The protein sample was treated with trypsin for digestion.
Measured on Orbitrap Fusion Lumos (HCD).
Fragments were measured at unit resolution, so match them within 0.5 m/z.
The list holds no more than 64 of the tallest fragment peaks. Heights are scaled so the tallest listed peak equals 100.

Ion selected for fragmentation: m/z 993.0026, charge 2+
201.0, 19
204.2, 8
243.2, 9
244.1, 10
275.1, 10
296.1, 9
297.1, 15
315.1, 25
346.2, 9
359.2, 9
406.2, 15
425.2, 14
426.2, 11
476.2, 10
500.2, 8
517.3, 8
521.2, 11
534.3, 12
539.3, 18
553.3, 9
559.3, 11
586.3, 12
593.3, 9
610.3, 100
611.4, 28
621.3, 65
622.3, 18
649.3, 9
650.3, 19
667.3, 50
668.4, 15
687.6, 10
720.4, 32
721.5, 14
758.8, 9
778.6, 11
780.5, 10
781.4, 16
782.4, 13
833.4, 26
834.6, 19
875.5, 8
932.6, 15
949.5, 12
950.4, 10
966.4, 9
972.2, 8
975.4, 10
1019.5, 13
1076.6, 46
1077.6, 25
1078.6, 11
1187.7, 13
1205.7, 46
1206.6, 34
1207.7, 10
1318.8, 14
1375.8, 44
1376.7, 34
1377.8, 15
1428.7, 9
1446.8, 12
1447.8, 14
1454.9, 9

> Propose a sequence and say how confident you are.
{"[Gln->pyro-Glu]-QIAENAGLEGSVIVSQMAGK": "99%"}

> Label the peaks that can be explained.
y2 = 204.2; y3 = 275.1; b3 = 296.1; y4 = 406.2; b4 = 425.2; y5-NH3 = 517.3; b5-H2O = 521.2; y5 = 534.3; b5 = 539.3; b6-NH3 = 593.3; b6 = 610.3; b6 iso1 = 611.4; y6 = 621.3; y6 iso1 = 622.3; b7-H2O = 649.3; b7-NH3 = 650.3; b7 = 667.3; b7 iso1 = 668.4; y7 = 720.4; y7 iso1 = 721.5; b8 = 780.5; y8 = 833.4; y9 = 932.6; b10-NH3 = 949.5; b10 = 966.4; y10 = 1019.5; y11 = 1076.6; y11 iso1 = 1077.6; y12-H2O = 1187.7; y12 = 1205.7; y12 iso1 = 1206.6; y13 = 1318.8; y14 = 1375.8; y14 iso1 = 1376.7; y15 = 1446.8